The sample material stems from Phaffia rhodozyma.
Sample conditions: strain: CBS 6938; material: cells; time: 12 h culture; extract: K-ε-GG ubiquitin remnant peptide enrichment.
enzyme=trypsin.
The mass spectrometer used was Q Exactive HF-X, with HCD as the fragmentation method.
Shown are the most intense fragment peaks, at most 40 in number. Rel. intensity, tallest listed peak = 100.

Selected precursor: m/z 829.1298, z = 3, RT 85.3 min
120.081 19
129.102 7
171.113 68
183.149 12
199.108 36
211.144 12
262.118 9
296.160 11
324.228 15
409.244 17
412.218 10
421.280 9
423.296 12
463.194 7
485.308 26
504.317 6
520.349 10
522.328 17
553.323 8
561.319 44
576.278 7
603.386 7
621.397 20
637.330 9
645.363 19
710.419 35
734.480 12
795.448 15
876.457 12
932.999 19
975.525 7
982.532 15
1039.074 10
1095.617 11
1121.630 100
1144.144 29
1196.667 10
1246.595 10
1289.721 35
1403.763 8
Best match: TPPLLVLSNFNPAPGEKPQPQLK
Confidence: firm
Mods: none
Formula: C115H185N29O32
Calculated monoisotopic mass: 2484.3740 Da
Mass error: -2.6 ppm
Share of listed intensity explained: 96%
Bond coverage: 12 of 22
Species: Phaffia rhodozyma
Observed mass: 2484.368 Da
Residues the ladder does not order: S8-F10, P12-A13, P14-K17, P18-Q19, P20-K23
Annotation: y(10)+ at 1121.630, a(2)+ at 171.113, y(10)++ at 561.319, b(2)+ at 199.108, y(6)+ at 710.419, y(12)+ at 1289.721, y(21)++ at 1144.144, y(4)+ at 485.308, b(6)+ at 621.397, imm. F at 120.081, y(17)++ at 932.999, y(12)++ at 645.363, b(4)+ at 409.244, b(5)+ at 522.328, y(22)+++ at 795.448, y(18)++ at 982.532, internal-PLL at 324.228, internal-PL at 211.144, y(16)++ at 876.457, internal-PLLV at 423.296, internal-PL-CO at 183.149, b(7)+ at 734.480, b(3)+ at 296.160, y(20)++ at 1095.617, y(19)++ at 1039.074, b(11)+ at 1196.667, internal-PPLLV at 520.349, internal-PGEK at 412.218, internal-PPLL at 421.280, internal-PGEKPQ at 637.330, internal-NF at 262.118, y(13)+ at 1403.763, y(1)-H2O+ at 129.102, b(6)-H2O+ at 603.386, internal-SNFN at 463.194, b(5)-H2O+ at 504.317